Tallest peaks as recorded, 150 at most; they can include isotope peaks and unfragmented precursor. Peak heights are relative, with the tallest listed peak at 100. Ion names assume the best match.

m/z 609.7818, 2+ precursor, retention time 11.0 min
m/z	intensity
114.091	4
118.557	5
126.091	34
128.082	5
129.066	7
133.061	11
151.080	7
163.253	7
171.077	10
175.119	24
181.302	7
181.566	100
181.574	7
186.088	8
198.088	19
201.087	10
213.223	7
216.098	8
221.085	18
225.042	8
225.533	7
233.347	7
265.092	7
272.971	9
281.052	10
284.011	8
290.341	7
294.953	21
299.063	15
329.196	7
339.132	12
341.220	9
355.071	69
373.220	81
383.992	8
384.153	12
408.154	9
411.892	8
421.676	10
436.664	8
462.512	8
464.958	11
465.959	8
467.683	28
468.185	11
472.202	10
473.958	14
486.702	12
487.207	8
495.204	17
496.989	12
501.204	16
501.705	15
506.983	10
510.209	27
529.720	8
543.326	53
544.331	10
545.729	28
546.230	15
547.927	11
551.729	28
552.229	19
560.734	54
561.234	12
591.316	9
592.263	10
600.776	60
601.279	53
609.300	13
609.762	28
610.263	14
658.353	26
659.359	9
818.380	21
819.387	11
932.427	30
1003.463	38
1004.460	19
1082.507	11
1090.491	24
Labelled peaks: 175.12 = y1 +R, 373.22 = y3 +PT, 543.33 = y4 +K[Acetyl], 658.35 = y5 +D, 818.38 = y6 +C[Carbamidomethyl], 932.43 = y7 +N, 1003.46 = y8 +A, 1090.49 = y9 +S, 216.10 = b2 +QS, 472.20 = b8++, 198.09 = b2-H2O, 384.15 = b4-NH3, 600.78 = prec-H2O++, 126.09 = K(ac)-NH3 immonium, 544.33 = y4 M+1, 601.28 = prec-H2O++ M+1, 659.36 = y5 M+1, 819.39 = y6 M+1, 1004.46 = y8 M+1
Assignment: QSANC[Carbamidomethyl]DK[Acetyl]PTR, probability 99%
PTMs: carbamidomethylation on C5 and acetylation on K7
Formula: C47H79N17O19S
Theoretical neutral mass: 1217.5459 Da
Error: +2.6 ppm
Explained intensity: 37%
Bonds covered: 9 of 9
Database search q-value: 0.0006
From protein: Ethanolamine kinase (EKI1, Q03764)
Protein positions: 32-41
Neutral mass: 1217.549 Da
Residues whose order the peaks leave open: none

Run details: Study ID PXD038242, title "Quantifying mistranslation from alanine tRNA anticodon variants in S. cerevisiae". The origin of the sample is Saccharomyces cerevisiae. Sample details: material: cells; medium: medium lacking leucine and uracil. The sample was digested using trypsin. Instrument and fragmentation method: Orbitrap Eclipse, HCD.